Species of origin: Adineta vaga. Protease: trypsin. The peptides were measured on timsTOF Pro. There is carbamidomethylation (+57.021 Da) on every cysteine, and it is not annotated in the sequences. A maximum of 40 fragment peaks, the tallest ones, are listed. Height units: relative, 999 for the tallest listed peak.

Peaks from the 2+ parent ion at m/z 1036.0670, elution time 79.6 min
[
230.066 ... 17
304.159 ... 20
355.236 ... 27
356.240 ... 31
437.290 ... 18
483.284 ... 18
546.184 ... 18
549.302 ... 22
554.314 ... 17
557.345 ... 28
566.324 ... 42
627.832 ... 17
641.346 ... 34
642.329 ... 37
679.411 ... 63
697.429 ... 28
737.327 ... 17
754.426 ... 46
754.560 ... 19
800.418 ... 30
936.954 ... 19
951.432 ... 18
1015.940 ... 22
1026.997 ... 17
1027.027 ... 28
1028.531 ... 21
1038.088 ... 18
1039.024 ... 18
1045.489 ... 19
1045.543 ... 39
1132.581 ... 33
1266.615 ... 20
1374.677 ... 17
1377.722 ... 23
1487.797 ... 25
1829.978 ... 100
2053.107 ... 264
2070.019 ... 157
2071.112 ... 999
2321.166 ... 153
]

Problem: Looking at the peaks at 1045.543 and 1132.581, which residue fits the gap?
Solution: A residue mass of 87.032, that of serine (S), matches the observed gap of 87.038.

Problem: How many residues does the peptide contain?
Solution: Its length is 17 residues.

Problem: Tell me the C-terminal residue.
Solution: Arginine (R).

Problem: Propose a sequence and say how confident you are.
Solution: QLIQTLELSQYLSHIER
Estimated confidence: 0.90
Next best: QLIQTLELSQYLTHVER [0.10]
The fragments do not clearly separate these candidates.

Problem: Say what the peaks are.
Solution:
304.159 → y2
355.236 → b3
483.284 → b4
554.314 → y4
566.324 → b5-H2O
641.346 → y5
679.411 → b6-H2O
697.429 → b6
754.426 → y6
1028.531 → y8-NH3
1045.543 → y8
1132.581 → y9
1374.677 → y11
1487.797 → y12
1829.978 → y15

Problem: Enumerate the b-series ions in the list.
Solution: b3, b4 and b6.

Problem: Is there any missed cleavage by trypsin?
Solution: Count: 0.

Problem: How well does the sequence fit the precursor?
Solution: theoretical_mz=1036.0628; error=+4.1 ppm.